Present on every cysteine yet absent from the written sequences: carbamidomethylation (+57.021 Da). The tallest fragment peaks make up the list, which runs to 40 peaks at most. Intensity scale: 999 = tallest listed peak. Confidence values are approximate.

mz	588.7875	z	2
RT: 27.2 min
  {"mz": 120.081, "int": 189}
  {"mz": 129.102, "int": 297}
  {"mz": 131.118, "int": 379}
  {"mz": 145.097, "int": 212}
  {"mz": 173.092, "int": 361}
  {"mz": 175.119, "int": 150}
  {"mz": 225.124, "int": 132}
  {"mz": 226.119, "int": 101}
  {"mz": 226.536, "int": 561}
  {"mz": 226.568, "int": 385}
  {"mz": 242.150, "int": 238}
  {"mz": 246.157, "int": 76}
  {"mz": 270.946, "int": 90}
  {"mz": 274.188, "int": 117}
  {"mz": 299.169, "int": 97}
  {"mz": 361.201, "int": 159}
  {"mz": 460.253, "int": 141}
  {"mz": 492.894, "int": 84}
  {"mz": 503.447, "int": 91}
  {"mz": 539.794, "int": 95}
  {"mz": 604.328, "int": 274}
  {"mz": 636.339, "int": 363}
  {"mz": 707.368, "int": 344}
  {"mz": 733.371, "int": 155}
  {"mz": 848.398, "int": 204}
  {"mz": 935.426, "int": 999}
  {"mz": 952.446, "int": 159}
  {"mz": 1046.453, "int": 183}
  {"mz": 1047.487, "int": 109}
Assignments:
175.119 → y1
604.328 → y5
733.371 → y6
848.398 → y7
935.426 → y8
242.150 → b2
1046.453 → y9-NH3
225.124 → b2-NH3
Peptide: LQSDEGLVCR (99%)
Mods: only the fixed ones
Molecular formula: C47H81N15O18S
Calculated mass: 1175.5605 Da
Precursor mass error: -0.0 ppm
Bond coverage: 5 of 9
Order taken from the database: L1-Q2, G6-C9

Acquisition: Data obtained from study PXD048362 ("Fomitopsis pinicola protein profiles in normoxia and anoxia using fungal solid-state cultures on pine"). Species: Fomitopsis pinicola. Protein digestion was performed with trypsin. Note that the instrument was Orbitrap Exploris 480.